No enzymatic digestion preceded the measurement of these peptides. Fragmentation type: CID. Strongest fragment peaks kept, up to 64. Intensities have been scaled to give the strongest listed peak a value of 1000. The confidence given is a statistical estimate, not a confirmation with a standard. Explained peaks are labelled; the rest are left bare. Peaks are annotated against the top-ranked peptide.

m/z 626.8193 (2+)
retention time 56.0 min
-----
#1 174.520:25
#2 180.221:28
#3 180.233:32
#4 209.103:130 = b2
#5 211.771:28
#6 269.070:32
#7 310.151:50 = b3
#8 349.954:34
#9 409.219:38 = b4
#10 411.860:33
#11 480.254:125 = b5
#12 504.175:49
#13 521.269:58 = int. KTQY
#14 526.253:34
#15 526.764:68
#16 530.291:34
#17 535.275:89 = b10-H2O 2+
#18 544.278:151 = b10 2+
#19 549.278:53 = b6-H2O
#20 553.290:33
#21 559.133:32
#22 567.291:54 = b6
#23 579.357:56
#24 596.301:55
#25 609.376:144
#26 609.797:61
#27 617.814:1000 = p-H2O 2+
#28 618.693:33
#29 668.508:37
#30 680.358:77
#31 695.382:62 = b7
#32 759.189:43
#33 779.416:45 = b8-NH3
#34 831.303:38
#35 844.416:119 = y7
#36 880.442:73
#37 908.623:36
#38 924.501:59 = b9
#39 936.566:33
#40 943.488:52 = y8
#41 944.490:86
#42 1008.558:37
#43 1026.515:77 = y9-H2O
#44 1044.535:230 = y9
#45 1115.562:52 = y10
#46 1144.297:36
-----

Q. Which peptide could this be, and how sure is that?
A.
  HATVASKTQYF | very high